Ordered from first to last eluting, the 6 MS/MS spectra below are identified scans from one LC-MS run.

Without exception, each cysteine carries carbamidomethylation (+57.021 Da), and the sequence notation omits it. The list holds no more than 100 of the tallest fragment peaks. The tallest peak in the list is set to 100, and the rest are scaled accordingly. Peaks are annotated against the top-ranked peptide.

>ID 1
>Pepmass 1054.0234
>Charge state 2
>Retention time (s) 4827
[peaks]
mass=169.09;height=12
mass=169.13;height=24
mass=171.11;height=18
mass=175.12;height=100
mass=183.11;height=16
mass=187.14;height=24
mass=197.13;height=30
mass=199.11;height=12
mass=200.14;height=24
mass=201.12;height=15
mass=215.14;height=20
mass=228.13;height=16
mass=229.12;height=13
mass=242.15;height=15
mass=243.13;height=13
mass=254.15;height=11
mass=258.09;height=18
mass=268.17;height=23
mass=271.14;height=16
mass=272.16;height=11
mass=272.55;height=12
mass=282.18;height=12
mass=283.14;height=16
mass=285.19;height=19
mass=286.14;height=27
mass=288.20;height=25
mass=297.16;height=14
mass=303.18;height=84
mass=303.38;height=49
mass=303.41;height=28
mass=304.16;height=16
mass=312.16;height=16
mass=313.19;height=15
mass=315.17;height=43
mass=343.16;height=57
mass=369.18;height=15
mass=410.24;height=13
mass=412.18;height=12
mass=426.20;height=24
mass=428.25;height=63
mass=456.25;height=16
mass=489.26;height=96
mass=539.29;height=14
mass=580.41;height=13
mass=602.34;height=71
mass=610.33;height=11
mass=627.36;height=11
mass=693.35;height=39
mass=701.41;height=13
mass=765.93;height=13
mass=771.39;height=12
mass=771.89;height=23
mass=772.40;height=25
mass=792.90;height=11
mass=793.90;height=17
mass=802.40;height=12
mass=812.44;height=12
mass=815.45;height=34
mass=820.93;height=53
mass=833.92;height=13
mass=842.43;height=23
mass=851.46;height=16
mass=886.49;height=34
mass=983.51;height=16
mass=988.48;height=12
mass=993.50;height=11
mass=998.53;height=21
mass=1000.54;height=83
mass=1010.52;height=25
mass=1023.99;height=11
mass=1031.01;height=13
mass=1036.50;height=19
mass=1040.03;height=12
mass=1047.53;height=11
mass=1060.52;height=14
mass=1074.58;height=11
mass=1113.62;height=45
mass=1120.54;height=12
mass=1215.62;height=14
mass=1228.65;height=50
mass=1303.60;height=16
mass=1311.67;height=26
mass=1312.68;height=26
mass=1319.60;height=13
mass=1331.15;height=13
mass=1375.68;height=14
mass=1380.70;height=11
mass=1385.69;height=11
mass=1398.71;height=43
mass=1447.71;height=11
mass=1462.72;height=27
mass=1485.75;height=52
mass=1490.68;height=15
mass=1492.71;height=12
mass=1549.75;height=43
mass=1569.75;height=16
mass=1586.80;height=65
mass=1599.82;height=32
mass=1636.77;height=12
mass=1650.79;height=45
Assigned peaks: 175.12: y1 | 303.18: y3 | 489.26: y4 | 602.34: y5 | 701.41: y6 | 815.45: y7 | 886.49: y8 | 1000.54: y9 | 1113.62: y10 | 1228.65: y11 | 1375.68: y12 | 1462.72: y13 | 1549.75: y14 | 1650.79: y15 | 171.11: b2 | 286.14: b3 | 343.16: b4 | 456.25: b5 | 983.51: y9-NH3 | 1311.67: y12-CH4SO | 1398.71: y13-CH4SO | 1485.75: y14-CH4SO | 1586.80: y15-CH4SO | 539.29: b6-H2O | 315.17: a4 | 428.25: a5 | 254.15: internal GIT-H2O | 272.16: internal GIT | 1312.68: y12-CH4SO 13C
Ranked matches:
1) IGDGITSSM(ox)DINANVIWGAR as its M+1 isotope 0.99
Calculated mass: 2105.0212 Da
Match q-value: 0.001
Neutral mass: 2106.032 Da (M+1 peak)

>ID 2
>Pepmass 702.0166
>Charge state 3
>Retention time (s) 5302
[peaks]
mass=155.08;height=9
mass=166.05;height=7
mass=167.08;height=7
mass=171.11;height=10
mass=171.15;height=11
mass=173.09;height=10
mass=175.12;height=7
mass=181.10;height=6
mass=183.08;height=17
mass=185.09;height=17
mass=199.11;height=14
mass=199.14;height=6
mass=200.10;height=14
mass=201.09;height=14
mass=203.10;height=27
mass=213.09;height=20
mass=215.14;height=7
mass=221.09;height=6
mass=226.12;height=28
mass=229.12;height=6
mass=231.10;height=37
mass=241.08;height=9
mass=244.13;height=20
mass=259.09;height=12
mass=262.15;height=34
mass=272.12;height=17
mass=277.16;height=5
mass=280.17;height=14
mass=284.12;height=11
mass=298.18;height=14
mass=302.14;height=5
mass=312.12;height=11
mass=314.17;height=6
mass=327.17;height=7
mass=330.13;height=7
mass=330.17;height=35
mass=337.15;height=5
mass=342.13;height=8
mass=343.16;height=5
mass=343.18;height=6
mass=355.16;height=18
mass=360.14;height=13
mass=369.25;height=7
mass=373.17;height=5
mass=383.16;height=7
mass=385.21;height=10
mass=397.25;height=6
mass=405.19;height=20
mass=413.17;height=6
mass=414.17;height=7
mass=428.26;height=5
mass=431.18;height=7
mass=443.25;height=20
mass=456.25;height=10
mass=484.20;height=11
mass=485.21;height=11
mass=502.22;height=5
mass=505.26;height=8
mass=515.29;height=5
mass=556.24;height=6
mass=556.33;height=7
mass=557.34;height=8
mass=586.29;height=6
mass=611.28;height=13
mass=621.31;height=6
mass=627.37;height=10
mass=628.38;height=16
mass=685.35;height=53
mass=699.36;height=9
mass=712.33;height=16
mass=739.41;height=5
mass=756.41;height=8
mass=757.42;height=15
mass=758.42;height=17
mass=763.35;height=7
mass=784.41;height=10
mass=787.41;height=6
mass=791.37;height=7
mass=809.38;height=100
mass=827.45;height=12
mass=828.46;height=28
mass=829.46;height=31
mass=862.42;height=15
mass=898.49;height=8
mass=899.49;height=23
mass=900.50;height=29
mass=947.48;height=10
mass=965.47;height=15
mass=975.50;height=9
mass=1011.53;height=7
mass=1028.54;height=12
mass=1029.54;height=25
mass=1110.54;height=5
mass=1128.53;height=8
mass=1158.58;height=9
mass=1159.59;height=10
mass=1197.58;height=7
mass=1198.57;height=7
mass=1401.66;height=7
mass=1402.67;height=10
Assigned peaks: 175.12: y1 | 262.15: y2 | 611.28: y5 | 712.33: y6 | 809.38: y7 | 405.19: y7++ | 965.47: y9 | 1128.53: y10 | 621.31: y11++ | 199.14: b2 | 699.36: b6 | 862.42: b7 | 975.50: b8 | 791.37: y7-H2O | 171.15: a2 | 280.17: internal VPT-H2O | 298.18: internal VPT | 385.21: internal VPTS
Ranked matches:
1) VVEEELYIYGVPTSFDSR as its M+1 isotope 0.99
Calculated mass: 2102.0208 Da
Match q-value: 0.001
Organism: Methanococcus maripaludis
Neutral mass: 2103.028 Da (M+1 peak)

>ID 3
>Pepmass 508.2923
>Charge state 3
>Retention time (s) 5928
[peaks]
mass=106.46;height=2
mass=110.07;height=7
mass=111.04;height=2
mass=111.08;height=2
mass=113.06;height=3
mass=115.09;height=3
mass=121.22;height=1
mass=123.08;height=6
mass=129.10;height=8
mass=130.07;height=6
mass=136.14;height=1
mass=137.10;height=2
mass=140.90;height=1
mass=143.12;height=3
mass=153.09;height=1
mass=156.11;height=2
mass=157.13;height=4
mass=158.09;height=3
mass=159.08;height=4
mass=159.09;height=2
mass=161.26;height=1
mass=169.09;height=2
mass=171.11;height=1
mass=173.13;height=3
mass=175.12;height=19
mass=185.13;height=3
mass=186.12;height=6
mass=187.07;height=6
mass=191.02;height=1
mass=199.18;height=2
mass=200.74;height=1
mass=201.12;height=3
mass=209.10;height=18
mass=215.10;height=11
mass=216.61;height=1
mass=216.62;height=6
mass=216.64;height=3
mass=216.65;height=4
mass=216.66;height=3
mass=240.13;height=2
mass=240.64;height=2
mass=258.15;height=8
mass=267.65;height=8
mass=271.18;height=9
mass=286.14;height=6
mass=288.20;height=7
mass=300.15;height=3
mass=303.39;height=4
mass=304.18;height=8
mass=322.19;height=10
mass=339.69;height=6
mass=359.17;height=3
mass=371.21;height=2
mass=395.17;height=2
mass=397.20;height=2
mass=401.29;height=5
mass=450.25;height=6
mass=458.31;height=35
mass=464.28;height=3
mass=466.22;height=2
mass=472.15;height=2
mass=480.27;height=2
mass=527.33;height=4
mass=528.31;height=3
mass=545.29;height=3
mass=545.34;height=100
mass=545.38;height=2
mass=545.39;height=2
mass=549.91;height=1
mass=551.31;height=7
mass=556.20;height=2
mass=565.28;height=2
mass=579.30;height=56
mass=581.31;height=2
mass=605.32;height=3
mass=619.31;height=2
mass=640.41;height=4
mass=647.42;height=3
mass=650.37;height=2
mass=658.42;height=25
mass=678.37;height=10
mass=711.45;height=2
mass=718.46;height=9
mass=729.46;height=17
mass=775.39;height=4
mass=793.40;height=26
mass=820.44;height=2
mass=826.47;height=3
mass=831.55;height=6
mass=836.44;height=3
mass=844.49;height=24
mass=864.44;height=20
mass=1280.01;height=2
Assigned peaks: 175.12: y1 | 288.20: y2 | 401.29: y3 | 458.31: y4 | 545.34: y5 | 658.42: y6 | 729.46: y7 | 844.49: y8 | 209.10: b2 | 322.19: b3 | 579.30: b5 | 678.37: b6 | 339.69: b6++ | 793.40: b7 | 397.20: b7++ | 864.44: b8 | 158.09: y1-NH3 | 271.18: y2-NH3 | 527.33: y5-H2O | 528.31: y5-NH3 | 640.41: y6-H2O | 711.45: y7-H2O | 826.47: y8-H2O | 304.18: b3-H2O | 775.39: b7-H2O | 551.31: a5 | 836.44: a8 | 143.12: internal AV-CO | 157.13: internal AL-CO | 159.08: internal DA-CO | 171.11: internal AV | 173.13: internal LS-CO | 185.13: internal AL | 187.07: internal DA | 201.12: internal LS | 215.10: internal VD | 240.13: internal LSG-H2O | 258.15: internal LSG | 286.14: internal AVD | 300.15: internal DAL | 371.21: internal ALW | 110.07: immonium H | 159.09: immonium W
Ranked matches:
1) HALWAVDALSGIIR as its M+1 isotope 0.99
Calculated mass: 1520.8463 Da
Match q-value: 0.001
Neutral mass: 1521.855 Da (M+1 peak)

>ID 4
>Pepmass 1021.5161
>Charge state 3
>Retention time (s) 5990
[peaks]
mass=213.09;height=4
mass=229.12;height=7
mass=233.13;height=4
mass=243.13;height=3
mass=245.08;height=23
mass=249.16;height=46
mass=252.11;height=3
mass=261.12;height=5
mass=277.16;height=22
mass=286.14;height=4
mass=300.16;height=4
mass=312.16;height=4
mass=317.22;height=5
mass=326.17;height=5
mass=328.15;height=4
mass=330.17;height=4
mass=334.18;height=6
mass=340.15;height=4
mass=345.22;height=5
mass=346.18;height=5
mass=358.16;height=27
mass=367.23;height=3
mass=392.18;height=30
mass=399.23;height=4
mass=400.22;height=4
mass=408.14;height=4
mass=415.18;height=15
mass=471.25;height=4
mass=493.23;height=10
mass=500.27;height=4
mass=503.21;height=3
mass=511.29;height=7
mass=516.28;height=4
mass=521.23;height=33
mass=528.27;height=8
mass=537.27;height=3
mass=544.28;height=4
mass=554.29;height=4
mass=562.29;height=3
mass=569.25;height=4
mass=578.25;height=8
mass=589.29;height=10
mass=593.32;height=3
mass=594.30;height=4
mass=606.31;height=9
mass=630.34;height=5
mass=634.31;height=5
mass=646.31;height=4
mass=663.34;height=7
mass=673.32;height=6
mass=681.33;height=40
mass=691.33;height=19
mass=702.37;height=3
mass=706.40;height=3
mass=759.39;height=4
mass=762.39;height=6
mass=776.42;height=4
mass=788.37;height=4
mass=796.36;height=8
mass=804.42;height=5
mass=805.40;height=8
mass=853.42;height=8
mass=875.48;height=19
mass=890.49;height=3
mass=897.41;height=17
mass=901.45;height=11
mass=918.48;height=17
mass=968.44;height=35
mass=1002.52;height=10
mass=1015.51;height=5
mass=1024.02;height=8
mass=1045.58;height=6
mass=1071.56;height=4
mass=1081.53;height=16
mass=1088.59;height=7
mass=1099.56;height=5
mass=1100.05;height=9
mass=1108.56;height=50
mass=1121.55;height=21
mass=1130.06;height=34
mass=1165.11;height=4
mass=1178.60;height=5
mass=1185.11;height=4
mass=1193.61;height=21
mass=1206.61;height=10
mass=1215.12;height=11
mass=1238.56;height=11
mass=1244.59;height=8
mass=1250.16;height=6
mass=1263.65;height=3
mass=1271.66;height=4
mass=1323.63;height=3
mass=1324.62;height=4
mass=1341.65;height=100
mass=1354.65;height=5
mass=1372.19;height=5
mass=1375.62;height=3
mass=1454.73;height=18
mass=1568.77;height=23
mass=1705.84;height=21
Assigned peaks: 346.18: y3 | 594.30: y5 | 681.33: y6 | 796.36: y7 | 897.41: y8 | 968.44: y9 | 1081.53: y10 | 1244.59: y11 | 1341.65: y12 | 1454.73: y13 | 1568.77: y14 | 1705.84: y15 | 853.42: y15++ | 1024.02: y18++ | 1130.06: y20++ | 1215.12: y22++ | 1271.66: y23++ | 277.16: b2 | 392.18: b3 | 521.23: b4 | 634.31: b5 | 691.33: b6 | 804.42: b7 | 1323.63: y12-H2O | 1324.62: y12-NH3 | 1121.55: y20-NH3++ | 1206.61: y22-NH3++ | 503.21: b4-H2O | 673.32: b6-H2O | 249.16: a2 | 606.31: a5 | 663.34: a6 | 776.42: a7 | 1015.51: prec-H2O+++ | 213.09: internal PD | 229.12: internal LD | 233.13: internal PY-CO | 243.13: internal EI | 245.08: internal DE | 252.11: internal HN | 261.12: internal PY | 286.14: internal DLG | 300.16: internal EIG | 326.17: internal IPD | 340.15: internal LDE-H2O | 358.16: internal LDE | 415.18: internal DEIG | 471.25: internal LDEI | 554.29: internal PDLGK(carb)
Ranked matches:
1) YLDEIGIPDLGK(carb)HNLPYIATDSTFGNR 0.90
Calculated mass: 3061.5145 Da
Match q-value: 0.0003
Neutral mass: 3061.526 Da

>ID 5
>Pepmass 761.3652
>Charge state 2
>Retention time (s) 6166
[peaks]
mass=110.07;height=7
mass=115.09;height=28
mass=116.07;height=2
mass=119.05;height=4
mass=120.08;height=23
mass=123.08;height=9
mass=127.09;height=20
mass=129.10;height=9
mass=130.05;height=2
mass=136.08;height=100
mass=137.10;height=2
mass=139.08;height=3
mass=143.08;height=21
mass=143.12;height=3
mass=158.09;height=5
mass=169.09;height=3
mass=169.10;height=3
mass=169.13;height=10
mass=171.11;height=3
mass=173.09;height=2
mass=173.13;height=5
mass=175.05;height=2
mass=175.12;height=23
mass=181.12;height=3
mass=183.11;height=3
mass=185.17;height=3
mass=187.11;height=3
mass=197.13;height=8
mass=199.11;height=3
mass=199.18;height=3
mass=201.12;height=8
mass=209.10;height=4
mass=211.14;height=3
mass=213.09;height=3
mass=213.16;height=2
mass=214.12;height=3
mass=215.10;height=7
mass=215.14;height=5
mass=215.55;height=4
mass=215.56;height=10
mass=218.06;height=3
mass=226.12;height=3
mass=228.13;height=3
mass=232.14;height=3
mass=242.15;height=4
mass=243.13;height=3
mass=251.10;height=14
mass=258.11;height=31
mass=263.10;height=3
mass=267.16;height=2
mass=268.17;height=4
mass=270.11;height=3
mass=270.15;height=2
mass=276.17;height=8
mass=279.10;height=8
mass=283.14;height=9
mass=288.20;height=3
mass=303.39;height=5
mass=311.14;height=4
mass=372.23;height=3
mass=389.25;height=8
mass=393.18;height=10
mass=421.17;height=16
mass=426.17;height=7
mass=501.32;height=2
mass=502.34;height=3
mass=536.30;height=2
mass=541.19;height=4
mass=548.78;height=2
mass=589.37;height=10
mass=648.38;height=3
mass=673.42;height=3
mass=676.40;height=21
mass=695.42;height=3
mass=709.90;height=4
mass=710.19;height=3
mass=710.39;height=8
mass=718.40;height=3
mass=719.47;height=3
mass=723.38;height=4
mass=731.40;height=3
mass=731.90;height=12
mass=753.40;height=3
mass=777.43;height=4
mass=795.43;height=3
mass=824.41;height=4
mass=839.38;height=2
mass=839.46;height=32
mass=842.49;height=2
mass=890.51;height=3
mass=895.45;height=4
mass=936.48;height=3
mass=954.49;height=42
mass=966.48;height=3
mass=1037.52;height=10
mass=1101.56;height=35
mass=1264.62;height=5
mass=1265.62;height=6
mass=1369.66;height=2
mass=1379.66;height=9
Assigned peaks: 175.12: y1 | 276.17: y2 | 389.25: y3 | 502.34: y4 | 589.37: y5 | 676.40: y6 | 839.46: y7 | 954.49: y8 | 1101.56: y9 | 1264.62: y10 | 1379.66: y11 | 143.08: b1 | 258.11: b2 | 421.17: b3 | 158.09: y1-NH3 | 372.23: y3-NH3 | 936.48: y8-H2O | 115.09: a1 | 393.18: a3 | 173.13: internal SL-CO | 183.11: internal SL-H2O | 197.13: internal LT-H2O | 201.12: internal SL | 215.14: internal LT | 251.10: internal YS | 263.10: internal FD | 279.10: internal DY | 283.14: internal YF-CO | 311.14: internal YF | 426.17: internal DYF | 541.19: internal DYFD | 120.08: immonium F | 136.08: immonium Y | 1265.62: y10 13C
Ranked matches:
1) (carb)-VDYFDYSSLLTR 0.90
Calculated mass: 1520.7147 Da
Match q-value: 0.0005
Organism: Methanococcus maripaludis
Neutral mass: 1520.716 Da

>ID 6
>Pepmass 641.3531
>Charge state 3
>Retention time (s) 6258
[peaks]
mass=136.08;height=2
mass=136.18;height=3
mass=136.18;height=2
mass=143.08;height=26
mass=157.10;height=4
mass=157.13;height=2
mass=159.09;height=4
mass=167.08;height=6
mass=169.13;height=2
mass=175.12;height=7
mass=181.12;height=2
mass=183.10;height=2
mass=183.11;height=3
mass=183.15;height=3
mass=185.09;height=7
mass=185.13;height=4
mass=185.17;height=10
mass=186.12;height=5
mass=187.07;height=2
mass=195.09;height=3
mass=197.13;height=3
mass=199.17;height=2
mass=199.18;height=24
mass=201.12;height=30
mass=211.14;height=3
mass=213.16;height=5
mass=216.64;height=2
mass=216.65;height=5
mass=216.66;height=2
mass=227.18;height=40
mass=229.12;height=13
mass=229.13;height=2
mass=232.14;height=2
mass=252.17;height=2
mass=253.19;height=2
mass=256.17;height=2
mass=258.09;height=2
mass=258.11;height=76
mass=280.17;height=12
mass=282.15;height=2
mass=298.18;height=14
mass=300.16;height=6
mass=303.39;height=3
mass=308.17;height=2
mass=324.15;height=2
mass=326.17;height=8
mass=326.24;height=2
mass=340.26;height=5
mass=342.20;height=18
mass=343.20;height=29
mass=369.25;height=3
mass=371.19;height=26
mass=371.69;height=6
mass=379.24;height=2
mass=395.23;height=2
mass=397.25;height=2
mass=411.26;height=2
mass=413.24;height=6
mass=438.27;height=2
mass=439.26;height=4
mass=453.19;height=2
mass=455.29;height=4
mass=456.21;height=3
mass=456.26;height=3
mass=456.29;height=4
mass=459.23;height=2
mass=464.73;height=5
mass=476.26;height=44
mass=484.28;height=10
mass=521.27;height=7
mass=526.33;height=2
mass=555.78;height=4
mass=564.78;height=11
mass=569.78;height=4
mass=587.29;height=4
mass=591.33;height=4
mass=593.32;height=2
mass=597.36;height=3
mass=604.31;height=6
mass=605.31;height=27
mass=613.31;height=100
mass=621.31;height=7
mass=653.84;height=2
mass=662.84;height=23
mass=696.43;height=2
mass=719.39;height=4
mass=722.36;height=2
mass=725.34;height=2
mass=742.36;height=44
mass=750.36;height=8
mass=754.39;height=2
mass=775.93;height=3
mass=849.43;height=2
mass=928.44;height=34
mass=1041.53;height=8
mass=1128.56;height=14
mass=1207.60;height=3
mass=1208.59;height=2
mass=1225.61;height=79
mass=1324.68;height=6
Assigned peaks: 175.12: y1 | 232.14: y2 | 476.26: y4 | 605.31: y5 | 742.36: y6 | 371.69: y6++ | 928.44: y7 | 464.73: y7++ | 1041.53: y8 | 521.27: y8++ | 1128.56: y9 | 564.78: y9++ | 1225.61: y10 | 613.31: y10++ | 1324.68: y11 | 662.84: y11++ | 719.39: y12++ | 775.93: y13++ | 143.08: b2 | 258.11: b3 | 371.19: b4 | 484.28: b5 | 597.36: b6 | 696.43: b7 | 459.23: y4-NH3 | 587.29: y5-H2O | 725.34: y6-NH3 | 456.21: y7-NH3++ | 555.78: y9-H2O++ | 1207.60: y10-H2O | 1208.59: y10-NH3 | 604.31: y10-H2O++ | 653.84: y11-H2O++ | 343.20: a4 | 456.29: a5 | 157.10: internal PS-CO | 167.08: internal PS-H2O | 169.13: internal VP-CO | 183.11: internal SL-H2O | 185.09: internal PS | 185.17: internal LV-CO | 187.07: internal AD | 197.13: internal VP | 199.18: internal IL-CO | 201.12: internal SL | 213.16: internal LV | 227.18: internal IL | 229.12: internal DI | 280.17: internal PSL-H2O | 298.18: internal PSL | 300.16: internal ADI | 324.15: internal WH | 326.24: internal LLV | 340.26: internal ILL | 342.20: internal DIL | 397.25: internal LVPS | 413.24: internal ADIL | 453.19: internal WHE | 455.29: internal DILL | 621.31: internal PSLWH | 750.36: internal PSLWHE | 159.09: immonium W
Ranked matches:
1) AADILLVPSLWHEPFGR as its M+1 isotope 0.99
Calculated mass: 1920.0258 Da
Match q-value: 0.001
Neutral mass: 1921.037 Da (M+1 peak)

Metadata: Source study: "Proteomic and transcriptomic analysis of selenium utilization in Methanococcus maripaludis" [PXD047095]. Sample organism: Methanococcus maripaludis. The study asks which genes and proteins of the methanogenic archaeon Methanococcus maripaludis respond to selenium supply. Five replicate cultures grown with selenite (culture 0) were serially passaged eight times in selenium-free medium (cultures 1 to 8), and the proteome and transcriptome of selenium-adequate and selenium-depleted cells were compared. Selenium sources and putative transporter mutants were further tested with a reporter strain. Conditions of this sample: strain: JJ (DSM 2067); genome: CP026606; material: cells; medium: McSe medium. Protein digestion was performed with trypsin. For these measurements the instrument was Q Exactive and fragmentation was done by HCD.